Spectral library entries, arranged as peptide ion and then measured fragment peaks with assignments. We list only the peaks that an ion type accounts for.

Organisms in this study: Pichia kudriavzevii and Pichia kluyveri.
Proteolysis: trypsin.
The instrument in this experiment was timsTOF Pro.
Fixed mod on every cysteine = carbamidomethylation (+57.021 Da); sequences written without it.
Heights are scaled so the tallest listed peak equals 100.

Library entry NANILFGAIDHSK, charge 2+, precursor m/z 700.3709
300.133/18 b3, 341.221/6 internal NIL, 371.201/9 y3, 413.215/40 b4
509.276/17 b5-NH3, 599.321/15 y5, 607.835/24 y11++, 643.348/5 y12++
673.367/10 b6, 691.361/13 prec-H2O++, 691.860/30 prec-NH3++, 727.375/68 y7
856.428/8 y8-H2O, 874.441/100 y8, 987.528/67 y9, 1100.609/7 y10
1214.653/19 y11
Chance of being right: 0.99